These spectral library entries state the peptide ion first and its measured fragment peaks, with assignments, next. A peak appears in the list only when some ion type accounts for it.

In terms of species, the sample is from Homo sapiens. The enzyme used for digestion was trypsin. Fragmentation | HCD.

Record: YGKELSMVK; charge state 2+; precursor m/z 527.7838
mz[129.103]=100 = y1-H2O
mz[130.087]=38 = y1-NH3
mz[136.076]=76 = immonium Y
mz[147.113]=46 = y1
mz[186.124]=26 = GK internal
mz[193.098]=5 = a2
mz[201.124]=4 = LS internal
mz[219.080]=7 = SM internal
mz[221.093]=7 = b2
mz[225.124]=1 = EL-H2O internal
mz[228.171]=5 = y2-H2O
mz[229.154]=1 = y2-NH3
mz[240.135]=4 = KE-H2O internal
mz[243.135]=2 = EL internal
mz[246.182]=18 = y2
mz[258.146]=4 = KE internal
mz[312.157]=7 = ELS-H2O internal
mz[315.164]=4 = GKE internal
mz[318.149]=3 = SMV internal
mz[330.166]=5 = ELS internal
mz[332.165]=4 = b3-NH3
mz[349.187]=7 = b3
mz[377.221]=7 = y3
mz[428.251]=3 = GKEL internal
mz[431.232]=3 = LSMV internal
mz[446.250]=1 = y8(2+)
mz[460.219]=5 = b4-H2O
mz[461.210]=6 = b4-NH3
mz[464.254]=18 = y4
mz[478.231]=11 = b4
mz[559.333]=1 = y5-H2O
mz[577.339]=25 = y5
mz[591.317]=6 = b5
mz[678.345]=5 = b6
mz[688.371]=14 = y6-H2O
mz[706.382]=37 = y6
mz[791.379]=5 = b7-H2O
mz[809.388]=11 = b7
mz[834.480]=9 = y7
mz[890.446]=1 = b8-H2O
mz[891.501]=17 = y8
mz[908.449]=2 = b8
ID confidence: secure, 99%